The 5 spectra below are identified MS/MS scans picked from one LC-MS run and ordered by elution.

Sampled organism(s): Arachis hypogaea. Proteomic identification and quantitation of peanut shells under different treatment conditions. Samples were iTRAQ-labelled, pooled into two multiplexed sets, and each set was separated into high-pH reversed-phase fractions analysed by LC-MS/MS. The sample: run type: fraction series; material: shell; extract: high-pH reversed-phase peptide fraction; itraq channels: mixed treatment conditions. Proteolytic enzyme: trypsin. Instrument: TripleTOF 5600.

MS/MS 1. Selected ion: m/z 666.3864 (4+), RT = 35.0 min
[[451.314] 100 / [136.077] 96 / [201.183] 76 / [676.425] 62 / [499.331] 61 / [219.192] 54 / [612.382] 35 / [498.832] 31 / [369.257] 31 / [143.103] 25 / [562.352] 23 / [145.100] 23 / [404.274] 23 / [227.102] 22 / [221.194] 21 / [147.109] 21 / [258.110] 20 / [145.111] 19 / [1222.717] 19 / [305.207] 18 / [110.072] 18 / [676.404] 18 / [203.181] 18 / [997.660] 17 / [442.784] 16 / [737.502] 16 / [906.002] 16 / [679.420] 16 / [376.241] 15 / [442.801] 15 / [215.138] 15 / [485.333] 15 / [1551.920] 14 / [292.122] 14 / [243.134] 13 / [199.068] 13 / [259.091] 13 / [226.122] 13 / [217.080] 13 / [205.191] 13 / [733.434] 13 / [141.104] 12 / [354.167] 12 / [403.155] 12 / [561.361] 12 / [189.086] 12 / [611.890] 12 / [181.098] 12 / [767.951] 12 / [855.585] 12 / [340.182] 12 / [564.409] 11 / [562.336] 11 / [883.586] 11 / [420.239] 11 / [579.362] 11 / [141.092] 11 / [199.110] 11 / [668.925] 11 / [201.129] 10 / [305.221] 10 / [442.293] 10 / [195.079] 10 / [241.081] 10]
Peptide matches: {"[iTRAQ8plex]-VLGK[iTRAQ8plex]LDGVESYDVDLK[iTRAQ8plex]": 0.90}
Mass error: -7.2 ppm
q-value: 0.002
Order taken from the database: L2-V13
Fragment matches:
[[451.314] 100 "y1" / [136.077] 96 "Y immonium" / [201.183] 76 "unknown" / [676.425] 62 "unknown" / [499.331] 61 "unknown" / [219.192] 54 "unknown" / [612.382] 35 "unknown" / [498.832] 31 "unknown" / [369.257] 31 "unknown" / [143.103] 25 "unknown" / [562.352] 23 "unknown" / [145.100] 23 "unknown" / [404.274] 23 "b1" / [227.102] 22 "unknown" / [221.194] 21 "unknown" / [147.109] 21 "unknown" / [258.110] 20 "unknown" / [145.111] 19 "unknown" / [1222.717] 19 "unknown" / [305.207] 18 "unknown" / [110.072] 18 "unknown" / [676.404] 18 "unknown" / [203.181] 18 "unknown" / [997.660] 17 "unknown" / [442.784] 16 "unknown" / [737.502] 16 "unknown" / [906.002] 16 "unknown" / [679.420] 16 "y3" / [376.241] 15 "unknown" / [442.801] 15 "unknown" / [215.138] 15 "unknown" / [485.333] 15 "unknown" / [1551.920] 14 "unknown" / [292.122] 14 "unknown" / [243.134] 13 "unknown" / [199.068] 13 "unknown" / [259.091] 13 "unknown" / [226.122] 13 "unknown" / [217.080] 13 "unknown" / [205.191] 13 "unknown" / [733.434] 13 "unknown" / [141.104] 12 "unknown" / [354.167] 12 "unknown" / [403.155] 12 "unknown" / [561.361] 12 "unknown" / [189.086] 12 "unknown" / [611.890] 12 "unknown" / [181.098] 12 "unknown" / [767.951] 12 "unknown" / [855.585] 12 "unknown" / [340.182] 12 "unknown" / [564.409] 11 "y2" / [562.336] 11 "unknown" / [883.586] 11 "unknown" / [420.239] 11 "unknown" / [579.362] 11 "unknown" / [141.092] 11 "unknown" / [199.110] 11 "unknown" / [668.925] 11 "unknown" / [201.129] 10 "unknown" / [305.221] 10 "unknown" / [442.293] 10 "unknown" / [195.079] 10 "unknown" / [241.081] 10 "unknown"]

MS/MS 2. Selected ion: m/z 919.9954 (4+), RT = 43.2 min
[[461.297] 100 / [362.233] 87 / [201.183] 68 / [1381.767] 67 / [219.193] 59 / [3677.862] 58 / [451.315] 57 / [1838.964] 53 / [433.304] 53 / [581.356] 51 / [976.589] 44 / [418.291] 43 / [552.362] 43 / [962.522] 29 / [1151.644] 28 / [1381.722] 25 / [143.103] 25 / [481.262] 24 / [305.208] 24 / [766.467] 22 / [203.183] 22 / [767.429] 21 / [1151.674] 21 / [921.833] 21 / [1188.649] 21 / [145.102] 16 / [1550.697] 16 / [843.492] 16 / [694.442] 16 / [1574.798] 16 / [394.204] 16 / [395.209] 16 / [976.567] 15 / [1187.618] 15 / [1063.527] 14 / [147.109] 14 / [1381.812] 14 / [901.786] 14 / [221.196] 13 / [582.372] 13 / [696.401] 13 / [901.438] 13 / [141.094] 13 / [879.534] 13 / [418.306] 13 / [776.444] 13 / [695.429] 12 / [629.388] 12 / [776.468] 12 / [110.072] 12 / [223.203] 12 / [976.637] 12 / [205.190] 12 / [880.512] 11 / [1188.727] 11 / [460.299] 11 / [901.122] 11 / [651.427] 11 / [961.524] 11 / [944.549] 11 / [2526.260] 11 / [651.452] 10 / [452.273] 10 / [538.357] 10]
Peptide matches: {"[iTRAQ8plex]-LYIQTIDPDHEDK[iTRAQ8plex]FDFDPLDVTK[iTRAQ8plex]": 0.90}
Mass error: +2.3 ppm
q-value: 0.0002
Order taken from the database: Q4-D7, P8-D17
Fragment matches:
[[461.297] 100 "unknown" / [362.233] 87 "unknown" / [201.183] 68 "unknown" / [1381.767] 67 "unknown" / [219.193] 59 "unknown" / [3677.862] 58 "unknown" / [451.315] 57 "y1" / [1838.964] 53 "precursor^2" / [433.304] 53 "y1-H2O" / [581.356] 51 "b2" / [976.589] 44 "y6" / [418.291] 43 "b1" / [552.362] 43 "y2" / [962.522] 29 "unknown" / [1151.644] 28 "unknown" / [1381.722] 25 "unknown" / [143.103] 25 "unknown" / [481.262] 24 "unknown" / [305.208] 24 "cleaved tag" / [766.467] 22 "y4" / [203.183] 22 "unknown" / [767.429] 21 "unknown" / [1151.674] 21 "b7" / [921.833] 21 "unknown" / [1188.649] 21 "unknown" / [145.102] 16 "unknown" / [1550.697] 16 "unknown" / [843.492] 16 "unknown" / [694.442] 16 "b3" / [1574.798] 16 "unknown" / [394.204] 16 "unknown" / [395.209] 16 "unknown" / [976.567] 15 "unknown" / [1187.618] 15 "unknown" / [1063.527] 14 "unknown" / [147.109] 14 "unknown" / [1381.812] 14 "unknown" / [901.786] 14 "unknown" / [221.196] 13 "unknown" / [582.372] 13 "unknown" / [696.401] 13 "unknown" / [901.438] 13 "unknown" / [141.094] 13 "unknown" / [879.534] 13 "y5" / [418.306] 13 "unknown" / [776.444] 13 "unknown" / [695.429] 12 "unknown" / [629.388] 12 "unknown" / [776.468] 12 "unknown" / [110.072] 12 "H immonium" / [223.203] 12 "unknown" / [976.637] 12 "unknown" / [205.190] 12 "unknown" / [880.512] 11 "unknown" / [1188.727] 11 "unknown" / [460.299] 11 "unknown" / [901.122] 11 "b17^3" / [651.427] 11 "y3" / [961.524] 11 "unknown" / [944.549] 11 "unknown" / [2526.260] 11 "y16" / [651.452] 10 "unknown" / [452.273] 10 "unknown" / [538.357] 10 "unknown"]

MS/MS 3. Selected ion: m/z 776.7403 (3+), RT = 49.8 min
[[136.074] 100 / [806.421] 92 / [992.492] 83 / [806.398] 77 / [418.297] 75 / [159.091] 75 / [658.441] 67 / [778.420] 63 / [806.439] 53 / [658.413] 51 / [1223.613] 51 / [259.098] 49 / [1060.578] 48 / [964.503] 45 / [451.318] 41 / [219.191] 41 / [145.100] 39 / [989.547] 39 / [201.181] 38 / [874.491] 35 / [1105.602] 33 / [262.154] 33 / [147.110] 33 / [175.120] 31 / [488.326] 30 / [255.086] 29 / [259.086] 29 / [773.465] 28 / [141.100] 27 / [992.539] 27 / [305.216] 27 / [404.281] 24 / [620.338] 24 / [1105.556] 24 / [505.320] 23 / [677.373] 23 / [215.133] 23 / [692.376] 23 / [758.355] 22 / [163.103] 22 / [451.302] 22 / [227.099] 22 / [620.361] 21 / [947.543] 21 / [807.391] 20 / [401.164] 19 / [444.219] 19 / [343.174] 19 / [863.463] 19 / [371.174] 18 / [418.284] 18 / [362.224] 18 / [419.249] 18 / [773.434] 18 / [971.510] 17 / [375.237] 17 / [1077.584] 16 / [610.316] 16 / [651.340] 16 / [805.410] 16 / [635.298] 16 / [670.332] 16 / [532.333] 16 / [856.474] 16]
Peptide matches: {"[iTRAQ8plex]-ISDGEWLYADTDGILISR": 0.99}
Mass error: +1.7 ppm
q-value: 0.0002
Order taken from the database: A9-D10, G13-I14
Fragment matches:
[[136.074] 100 "Y immonium" / [806.421] 92 "b5" / [992.492] 83 "b6" / [806.398] 77 "unknown" / [418.297] 75 "b1" / [159.091] 75 "W immonium" / [658.441] 67 "unknown" / [778.420] 63 "unknown" / [806.439] 53 "unknown" / [658.413] 51 "y6" / [1223.613] 51 "y11" / [259.098] 49 "unknown" / [1060.578] 48 "y10" / [964.503] 45 "a6" / [451.318] 41 "unknown" / [219.191] 41 "unknown" / [145.100] 39 "unknown" / [989.547] 39 "unknown" / [201.181] 38 "unknown" / [874.491] 35 "y8" / [1105.602] 33 "b7" / [262.154] 33 "y2" / [147.110] 33 "unknown" / [175.120] 31 "y1" / [488.326] 30 "y4" / [255.086] 29 "unknown" / [259.086] 29 "unknown" / [773.465] 28 "y7" / [141.100] 27 "unknown" / [992.539] 27 "unknown" / [305.216] 27 "unknown" / [404.281] 24 "unknown" / [620.338] 24 "unknown" / [1105.556] 24 "unknown" / [505.320] 23 "b2" / [677.373] 23 "b4" / [215.133] 23 "unknown" / [692.376] 23 "unknown" / [758.355] 22 "unknown" / [163.103] 22 "unknown" / [451.302] 22 "unknown" / [227.099] 22 "unknown" / [620.361] 21 "b3" / [947.543] 21 "unknown" / [807.391] 20 "unknown" / [401.164] 19 "unknown" / [444.219] 19 "unknown" / [343.174] 19 "unknown" / [863.463] 19 "unknown" / [371.174] 18 "unknown" / [418.284] 18 "unknown" / [362.224] 18 "unknown" / [419.249] 18 "unknown" / [773.434] 18 "unknown" / [971.510] 17 "y9-H2O" / [375.237] 17 "y3" / [1077.584] 16 "unknown" / [610.316] 16 "unknown" / [651.340] 16 "unknown" / [805.410] 16 "unknown" / [635.298] 16 "unknown" / [670.332] 16 "unknown" / [532.333] 16 "unknown" / [856.474] 16 "y8-H2O"]

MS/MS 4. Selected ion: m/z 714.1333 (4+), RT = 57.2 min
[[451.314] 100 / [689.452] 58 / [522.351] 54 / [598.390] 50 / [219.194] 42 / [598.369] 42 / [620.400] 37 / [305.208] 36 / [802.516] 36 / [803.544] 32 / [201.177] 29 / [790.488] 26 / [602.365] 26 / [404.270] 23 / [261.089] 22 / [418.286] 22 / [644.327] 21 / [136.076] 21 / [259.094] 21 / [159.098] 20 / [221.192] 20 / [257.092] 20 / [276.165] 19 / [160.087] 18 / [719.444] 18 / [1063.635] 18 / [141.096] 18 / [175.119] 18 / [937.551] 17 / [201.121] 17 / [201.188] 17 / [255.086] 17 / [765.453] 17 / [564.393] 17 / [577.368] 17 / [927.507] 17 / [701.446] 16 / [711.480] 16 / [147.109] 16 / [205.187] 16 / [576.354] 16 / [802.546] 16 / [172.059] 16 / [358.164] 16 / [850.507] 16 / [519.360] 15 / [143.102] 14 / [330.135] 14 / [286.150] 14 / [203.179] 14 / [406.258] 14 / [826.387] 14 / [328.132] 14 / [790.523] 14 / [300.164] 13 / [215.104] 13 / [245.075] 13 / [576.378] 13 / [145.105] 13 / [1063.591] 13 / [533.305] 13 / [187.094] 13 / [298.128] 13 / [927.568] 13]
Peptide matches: {"[iTRAQ8plex]-TITVAFDETTSLEDVDTLFK[iTRAQ8plex]": 0.90}
Mass error: -4.0 ppm
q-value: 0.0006
Order taken from the database: I2-T3, D7-T17
Fragment matches:
[[451.314] 100 "y1" / [689.452] 58 "unknown" / [522.351] 54 "unknown" / [598.390] 50 "y2" / [219.194] 42 "unknown" / [598.369] 42 "unknown" / [620.400] 37 "b3" / [305.208] 36 "unknown" / [802.516] 36 "unknown" / [803.544] 32 "unknown" / [201.177] 29 "unknown" / [790.488] 26 "b5" / [602.365] 26 "unknown" / [404.270] 23 "unknown" / [261.089] 22 "unknown" / [418.286] 22 "unknown" / [644.327] 21 "unknown" / [136.076] 21 "unknown" / [259.094] 21 "unknown" / [159.098] 20 "unknown" / [221.192] 20 "unknown" / [257.092] 20 "unknown" / [276.165] 19 "unknown" / [160.087] 18 "unknown" / [719.444] 18 "b4" / [1063.635] 18 "unknown" / [141.096] 18 "unknown" / [175.119] 18 "unknown" / [937.551] 17 "b6" / [201.121] 17 "unknown" / [201.188] 17 "unknown" / [255.086] 17 "unknown" / [765.453] 17 "unknown" / [564.393] 17 "unknown" / [577.368] 17 "unknown" / [927.507] 17 "unknown" / [701.446] 16 "b4-H2O" / [711.480] 16 "y3" / [147.109] 16 "unknown" / [205.187] 16 "unknown" / [576.354] 16 "unknown" / [802.546] 16 "unknown" / [172.059] 16 "unknown" / [358.164] 16 "unknown" / [850.507] 16 "unknown" / [519.360] 15 "unknown" / [143.102] 14 "unknown" / [330.135] 14 "unknown" / [286.150] 14 "unknown" / [203.179] 14 "unknown" / [406.258] 14 "b1" / [826.387] 14 "unknown" / [328.132] 14 "unknown" / [790.523] 14 "unknown" / [300.164] 13 "unknown" / [215.104] 13 "unknown" / [245.075] 13 "unknown" / [576.378] 13 "unknown" / [145.105] 13 "unknown" / [1063.591] 13 "unknown" / [533.305] 13 "unknown" / [187.094] 13 "unknown" / [298.128] 13 "unknown" / [927.568] 13 "unknown"]

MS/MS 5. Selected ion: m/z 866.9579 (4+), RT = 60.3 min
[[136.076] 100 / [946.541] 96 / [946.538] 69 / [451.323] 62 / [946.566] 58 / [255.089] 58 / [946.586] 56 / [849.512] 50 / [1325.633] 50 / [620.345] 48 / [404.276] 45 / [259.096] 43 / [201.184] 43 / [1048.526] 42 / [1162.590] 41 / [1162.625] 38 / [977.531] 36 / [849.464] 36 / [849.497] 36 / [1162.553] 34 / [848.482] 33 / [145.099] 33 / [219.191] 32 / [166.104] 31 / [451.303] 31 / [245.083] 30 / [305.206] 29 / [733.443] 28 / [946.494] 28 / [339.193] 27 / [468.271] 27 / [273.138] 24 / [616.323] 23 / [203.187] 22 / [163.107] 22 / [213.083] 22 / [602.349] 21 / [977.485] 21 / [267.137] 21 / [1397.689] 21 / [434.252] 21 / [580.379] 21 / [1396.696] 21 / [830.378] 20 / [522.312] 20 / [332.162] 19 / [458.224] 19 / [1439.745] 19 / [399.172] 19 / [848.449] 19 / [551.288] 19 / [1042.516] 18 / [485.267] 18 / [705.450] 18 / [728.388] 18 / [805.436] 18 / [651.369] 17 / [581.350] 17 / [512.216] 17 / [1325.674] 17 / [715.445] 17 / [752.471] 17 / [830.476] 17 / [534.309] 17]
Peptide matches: {"[iTRAQ8plex]-VESIDEANYAYNYSVVGGVALPPTAEK[iTRAQ8plex]": 0.90}
Mass error: +1.5 ppm
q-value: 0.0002
Order taken from the database: E2-S3, E6-A7, Y11-L21, P23-E26
Fragment matches:
[[136.076] 100 "Y immonium" / [946.541] 96 "y6" / [946.538] 69 "unknown" / [451.323] 62 "y1" / [946.566] 58 "unknown" / [255.089] 58 "unknown" / [946.586] 56 "unknown" / [849.512] 50 "unknown" / [1325.633] 50 "b9" / [620.345] 48 "b3" / [404.276] 45 "b1" / [259.096] 43 "unknown" / [201.184] 43 "unknown" / [1048.526] 42 "b7" / [1162.590] 41 "b8" / [1162.625] 38 "unknown" / [977.531] 36 "unknown" / [849.464] 36 "unknown" / [849.497] 36 "y5" / [1162.553] 34 "unknown" / [848.482] 33 "b5" / [145.099] 33 "unknown" / [219.191] 32 "unknown" / [166.104] 31 "unknown" / [451.303] 31 "unknown" / [245.083] 30 "unknown" / [305.206] 29 "unknown" / [733.443] 28 "b4" / [946.494] 28 "unknown" / [339.193] 27 "unknown" / [468.271] 27 "unknown" / [273.138] 24 "unknown" / [616.323] 23 "unknown" / [203.187] 22 "unknown" / [163.107] 22 "unknown" / [213.083] 22 "unknown" / [602.349] 21 "b3-H2O" / [977.485] 21 "unknown" / [267.137] 21 "unknown" / [1397.689] 21 "b10 isotope" / [434.252] 21 "unknown" / [580.379] 21 "unknown" / [1396.696] 21 "b10" / [830.378] 20 "unknown" / [522.312] 20 "unknown" / [332.162] 19 "unknown" / [458.224] 19 "unknown" / [1439.745] 19 "unknown" / [399.172] 19 "unknown" / [848.449] 19 "unknown" / [551.288] 19 "unknown" / [1042.516] 18 "unknown" / [485.267] 18 "unknown" / [705.450] 18 "unknown" / [728.388] 18 "unknown" / [805.436] 18 "unknown" / [651.369] 17 "unknown" / [581.350] 17 "unknown" / [512.216] 17 "int. NYAY" / [1325.674] 17 "unknown" / [715.445] 17 "unknown" / [752.471] 17 "unknown" / [830.476] 17 "unknown" / [534.309] 17 "unknown"]